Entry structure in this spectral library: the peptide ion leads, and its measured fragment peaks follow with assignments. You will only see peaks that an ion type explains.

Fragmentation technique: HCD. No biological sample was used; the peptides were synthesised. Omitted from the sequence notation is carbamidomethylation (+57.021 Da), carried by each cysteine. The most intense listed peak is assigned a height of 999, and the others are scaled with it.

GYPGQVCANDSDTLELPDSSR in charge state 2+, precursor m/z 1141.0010
283.1388 30 int(PGQ)
349.1816 28 y3
382.2078 28 int(PGQV)
503.2254 17 b5
542.2375 10 int(PGQVC)
561.2612 194 y5
574.2973 15 a6
602.2902 37 b6
674.3447 87 y6
762.3219 12 b7
803.3878 44 y7
833.3574 16 b8
916.4771 21 y8
1017.5170 29 y9
1021.9540 35 y19-H2O(2+)
1022.4480 50 y19-NH3(2+)
1030.9602 999 y19(2+)
1112.4918 11 y20(2+)
1219.5754 30 y11
1334.6038 21 y12
1448.6432 34 y13
1519.6841 35 y14
1607.6559 23 b15
1679.7111 98 y15
1702.7339 13 b16-H2O
1720.7362 39 b16
1778.7850 40 y16
Conf.: almost certain, 99%

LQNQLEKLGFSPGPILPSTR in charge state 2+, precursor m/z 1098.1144
120.0806 108 Imm-F
175.1182 168 y1
211.1455 46 int(PI)
225.1241 82 b2-NH3
242.1495 307 b2
243.1100 290 int(QN)
356.1933 198 b3
443.2267 182 y4-NH3
460.2531 470 y4
467.2238 85 b4-NH3
484.2543 128 b4
485.2324 115 int(NQLE)
573.3342 160 y5
580.3168 84 b5-NH3
937.5462 488 y9
949.5420 87 b8-H2O
967.5623 165 b8
1024.5730 354 b9
1171.6415 112 b10
1172.6477 119 b10+i
1228.6678 999 y12
1341.7651 556 y13
1469.8414 224 y14
1598.8849 211 y15
1711.9766 119 y16
Conf.: almost certain, 99%

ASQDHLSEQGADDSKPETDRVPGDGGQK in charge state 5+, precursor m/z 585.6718
129.0663 66 int(GA)
129.1025 420 y1-H2O
130.0867 44 y1-NH3
131.0817 126 a2
147.1130 87 y1
159.0767 120 b2
216.1342 105 int(SK)
244.0932 35 int(QD)
253.0934 48 int(DH)
389.2145 202 y4
452.5570 109 y13(3+)
457.2473 52 y9(2+)
524.2658 102 y15(3+)
539.2219 51 b5
562.6089 95 y16(3+)
565.2859 72 y11(2+)
600.9514 175 y17(3+)
624.6320 92 y18(3+)
629.8040 50 y12(2+)
643.6371 429 y19(3+)
652.3057 89 b6
658.3157 103 y7
669.3253 61 y13-H2O(2+)
669.8215 81 y13-NH3(2+)
678.3318 999 y13(2+)
698.3447 37 int(PETDRV)
739.3393 67 b7
742.3792 63 y14(2+)
758.3494 53 y22(3+)
785.8959 99 y15(2+)
843.4100 53 y16(2+)
850.3680 54 b8-H2O
868.3812 95 b8
892.4023 42 y17-NH3(2+)
900.9244 85 y17(2+)
964.9564 42 y19(2+)
Conf.: almost certain, 99%

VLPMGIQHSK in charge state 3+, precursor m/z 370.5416
129.1019 16 y1-H2O
147.1132 17 y1
185.1643 493 a2
201.1050 161 int(PM-CO)
213.1591 162 b2
216.1339 10 y2-H2O
229.1000 79 int(PM)
234.1437 47 y2
286.1211 23 int(PMG)
299.8242 314 y8(3+)
335.1868 30 y6(2+)
399.2051 14 int(LPMG)
400.7061 61 y7(2+)
440.2271 81 y8-H2O(2+)
449.2327 999 y8(2+)
481.2529 12 y4-H2O
482.2355 14 y4-NH3
499.2601 31 y4
505.7722 33 y9(2+)
612.3450 14 y5
651.3526 20 y6-H2O
664.3196 24 int(PMGIQH)
669.3660 282 y6
782.3977 11 y7-H2O
800.4062 162 y7
Conf.: almost certain, 99%

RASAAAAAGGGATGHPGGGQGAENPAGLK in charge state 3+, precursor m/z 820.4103
110.0715 999 Imm-H
129.1023 294 y1-H2O
130.0864 116 y1-NH3
147.1125 234 y1
155.0812 146 int(PG)
169.0970 104 int(PA)
212.1042 145 int(NP)
226.1186 239 int(PAG)
260.1960 130 y2
269.1233 98 int(PGGG)
317.2183 182 y3
364.1990 94 b9(2+)
392.7099 90 b10(2+)
397.1833 106 int(PGGGQ)
421.2186 164 b11(2+)
485.3069 401 y5
599.3464 250 y6
604.3008 148 b15(2+)
626.8186 210 y14(2+)
670.3641 141 b8
672.3354 92 b17-H2O(2+)
727.3824 109 b9
738.3556 113 b19(2+)
784.4025 94 b10
802.3851 127 b20(2+)
830.8973 176 b21(2+)
841.4269 175 b11
856.4501 151 y9
866.4157 91 b22(2+)
866.9209 160 y20(2+)
912.4649 169 b12
930.9404 204 b23(2+)
987.9594 370 b24(2+)
1013.5126 171 b13
1042.5333 312 a14
1070.5321 758 b14
1207.5889 585 b15
1252.6285 421 y14
Conf.: almost certain, 99%